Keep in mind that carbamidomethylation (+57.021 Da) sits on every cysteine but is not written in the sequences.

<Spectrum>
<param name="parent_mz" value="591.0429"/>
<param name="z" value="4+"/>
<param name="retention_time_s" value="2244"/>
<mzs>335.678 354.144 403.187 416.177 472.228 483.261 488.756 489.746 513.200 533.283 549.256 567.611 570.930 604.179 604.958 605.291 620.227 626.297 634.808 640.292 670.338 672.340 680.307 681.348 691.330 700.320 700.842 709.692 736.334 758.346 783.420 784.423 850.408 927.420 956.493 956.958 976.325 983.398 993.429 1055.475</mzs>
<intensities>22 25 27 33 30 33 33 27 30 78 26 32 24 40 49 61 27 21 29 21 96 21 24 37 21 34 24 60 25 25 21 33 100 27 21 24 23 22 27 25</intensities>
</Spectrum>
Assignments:
- 335.678: y5^2
- 416.177: int GKDD
- 472.228: y7^2
- 533.283: y4
- 549.256: b5
- 604.958: y15^3
- 605.291: y15^3+i
- 670.338: y5
- 691.330: y11-H2O^2
- 700.320: y11^2
- 700.842: b13-H2O^2
- 709.692: y18^3
- 783.420: y6
- 850.408: y14^2
Peptide: SFSLNLGKDDNNLCLHFNPR 90%
Elemental formula: C102H157N31O32S; Matched intensity: 48%; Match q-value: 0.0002; Observed mass: 2360.142 Da

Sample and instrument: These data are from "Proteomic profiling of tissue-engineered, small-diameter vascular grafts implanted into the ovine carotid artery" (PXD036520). The sample analysed here came from Ovis aries. Proteomic profiling of biodegradable small-diameter tissue-engineered vascular grafts explanted from the sheep carotid artery after long-term implantation, to find molecular signatures of graft remodelling or failure. Grafts are compared with intact contralateral carotid arteries from the same animals. The enzyme used for digestion was trypsin. The instrument used was timsTOF Pro.